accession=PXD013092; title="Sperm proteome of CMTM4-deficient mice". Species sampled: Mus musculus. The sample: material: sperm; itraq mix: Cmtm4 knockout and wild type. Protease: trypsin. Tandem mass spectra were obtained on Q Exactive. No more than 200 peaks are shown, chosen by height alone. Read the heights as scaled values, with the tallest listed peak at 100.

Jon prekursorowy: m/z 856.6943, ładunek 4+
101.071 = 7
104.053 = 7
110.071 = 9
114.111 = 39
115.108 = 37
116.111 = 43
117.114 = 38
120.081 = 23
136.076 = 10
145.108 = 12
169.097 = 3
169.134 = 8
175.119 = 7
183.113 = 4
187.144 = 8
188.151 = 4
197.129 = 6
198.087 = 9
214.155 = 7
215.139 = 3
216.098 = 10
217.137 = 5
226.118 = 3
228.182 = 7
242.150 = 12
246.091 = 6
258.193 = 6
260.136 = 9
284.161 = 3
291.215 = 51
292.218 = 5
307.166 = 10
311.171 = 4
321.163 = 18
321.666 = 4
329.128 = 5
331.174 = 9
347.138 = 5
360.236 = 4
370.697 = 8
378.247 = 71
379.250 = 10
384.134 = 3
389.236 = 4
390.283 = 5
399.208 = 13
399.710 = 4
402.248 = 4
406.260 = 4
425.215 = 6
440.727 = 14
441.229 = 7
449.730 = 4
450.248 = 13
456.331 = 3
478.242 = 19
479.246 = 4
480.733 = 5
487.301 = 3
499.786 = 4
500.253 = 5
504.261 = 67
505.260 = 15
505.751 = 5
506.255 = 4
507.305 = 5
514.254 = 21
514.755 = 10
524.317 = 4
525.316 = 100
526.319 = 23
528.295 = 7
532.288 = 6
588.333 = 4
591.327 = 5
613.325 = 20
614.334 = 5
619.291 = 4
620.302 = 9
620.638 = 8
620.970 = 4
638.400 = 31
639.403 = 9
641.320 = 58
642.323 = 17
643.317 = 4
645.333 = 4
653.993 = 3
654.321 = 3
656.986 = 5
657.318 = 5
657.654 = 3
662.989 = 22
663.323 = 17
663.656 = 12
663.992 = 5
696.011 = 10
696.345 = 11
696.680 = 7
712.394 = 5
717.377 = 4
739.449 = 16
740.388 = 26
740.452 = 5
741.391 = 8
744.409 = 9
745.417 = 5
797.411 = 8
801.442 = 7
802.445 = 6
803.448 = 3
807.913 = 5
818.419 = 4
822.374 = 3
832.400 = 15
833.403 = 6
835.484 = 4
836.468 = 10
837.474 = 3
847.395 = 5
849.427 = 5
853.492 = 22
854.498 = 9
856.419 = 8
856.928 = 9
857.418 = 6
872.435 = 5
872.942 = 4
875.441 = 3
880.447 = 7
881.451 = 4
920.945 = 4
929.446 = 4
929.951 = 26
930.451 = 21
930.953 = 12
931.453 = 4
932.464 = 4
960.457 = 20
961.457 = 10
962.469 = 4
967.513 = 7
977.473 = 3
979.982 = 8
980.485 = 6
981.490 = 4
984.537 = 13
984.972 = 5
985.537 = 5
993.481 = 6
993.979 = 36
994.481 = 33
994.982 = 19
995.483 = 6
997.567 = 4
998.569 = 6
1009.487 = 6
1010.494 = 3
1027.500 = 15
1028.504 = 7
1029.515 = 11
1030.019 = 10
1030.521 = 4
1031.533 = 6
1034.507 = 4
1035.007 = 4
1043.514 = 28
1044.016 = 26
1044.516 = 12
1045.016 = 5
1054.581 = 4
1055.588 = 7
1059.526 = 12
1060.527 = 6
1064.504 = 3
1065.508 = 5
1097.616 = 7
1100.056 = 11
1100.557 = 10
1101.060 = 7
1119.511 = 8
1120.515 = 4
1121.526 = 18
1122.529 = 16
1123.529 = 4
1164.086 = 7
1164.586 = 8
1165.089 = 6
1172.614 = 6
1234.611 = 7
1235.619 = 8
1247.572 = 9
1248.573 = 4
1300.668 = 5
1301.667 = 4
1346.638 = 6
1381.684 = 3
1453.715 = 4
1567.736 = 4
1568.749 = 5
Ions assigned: 101.071: immonium Q | 104.053: immonium M | 110.071: immonium H | 114.111: reporter | 115.108: reporter | 116.111: reporter | 117.114: reporter | 120.081: immonium F | 145.108: cleaved tag | 187.144: int(TI-CO) | 197.129: int(TI-H2O) | 198.087: int(NT-H2O) | 214.155: int(IQ-CO) | 215.139: int(TI) | 216.098: int(NT) | 242.150: int(IQ) | 246.091: int(MN) | 258.193: b1 | 291.215: y1 | 292.218: y1 iso1 | 321.163: b4++ | 321.666: b4++ iso1 | 329.128: int(MNT-H2O) | 347.138: int(MNT) | 360.236: y2-H2O | 370.697: b5++ | 378.247: y2 | 379.250: y2 iso1 | 384.134: int(MDH) | 389.236: b2 | 399.208: b6++ | 399.710: b6++ iso1 | 402.248: int(K[+144.1021]E) | 440.727: b7-H2O++ | 441.229: b7-H2O++ iso1 | 449.730: b7++ | 504.261: b3 | 505.260: b3 iso1 | 507.305: y3-H2O | 514.254: b8++ | 514.755: b8++ iso1 | 525.316: y3 | 526.319: y3 iso1 | 588.333: int(PSMK[+144.1021]) | 613.325: a4 | 614.334: a4 iso1 | 620.302: b14+++ | 620.638: b14+++ iso1 | 620.970: b14+++ iso2 | 638.400: y4 | 639.403: y4 iso1 | 641.320: b4 | 642.323: b4 iso1 | 645.333: int(K[+144.1021]EDQ) | 662.989: b15+++ | 663.323: b15+++ iso1 | 663.656: b15+++ iso2 | 663.992: b15+++ iso3 | 696.011: b16+++ | 696.345: b16+++ iso1 | 696.680: b16+++ iso2 | 712.394: a5 | 717.377: int(PSMK[+144.1021]E) | 739.449: y5 | 740.388: b5 | 740.452: y5 iso1 | 741.391: b5 iso1 | 797.411: b6 | 807.913: b12++ | 832.400: int(PSMK[+144.1021]ED) | 833.403: int(PSMK[+144.1021]ED) iso1 | 835.484: y6-H2O | 836.468: y6-NH3 | 837.474: y6-NH3 iso1 | 853.492: y6 | 854.498: y6 iso1 | 872.435: b13++ | 872.942: b13++ iso1 | 880.447: b7-H2O | 881.451: b7-H2O iso1 | 920.945: b14-H2O++ | 929.951: b14++ | 930.451: b14++ iso1 | 930.953: b14++ iso2 | 931.453: b14++ iso3 | 967.513: y7-NH3 | 984.537: y7 | 984.972: b15-H2O++ | 985.537: y7 iso1 | 993.979: b15++ | 994.481: b15++ iso1 | 994.982: b15++ iso2 | 995.483: b15++ iso3 | 1009.487: b8-H2O | 1010.494: b8-H2O iso1 | 1027.500: b8 | 1028.504: b8 iso1 | 1034.507: b16-H2O++ | 1035.007: b16-H2O++ iso1 | 1043.514: b16++ | 1044.016: b16++ iso1 | 1044.516: b16++ iso2 | 1045.016: b16++ iso3 | 1097.616: y8 | 1100.056: b17++ | 1100.557: b17++ iso1 | 1101.060: b17++ iso2 | 1164.086: b18++ | 1164.586: b18++ iso1 | 1165.089: b18++ iso2
Proposed peptide: [+144.1021]-LMDHVGTEPSMK[+144.1021]EDQVIQLMNTIFSK[+144.1021]
Posterior probability: 0.99
PTMs: an iTRAQ 4-plex tag on the N-terminus, an iTRAQ 4-plex tag on K12 and an iTRAQ 4-plex tag on K26
Formula: C141[13C]9H247N36[15N]3O45S3
Monoisotopic mass: 3422.7613 Da
Mass error: -3.9 ppm
Explained intensity: 74%
From protein: Dolichyl-diphosphooligosaccharide--protein glycosyltransferase subunit 2 (Rpn2, Q9DBG6)
Order taken from the database: P9-K12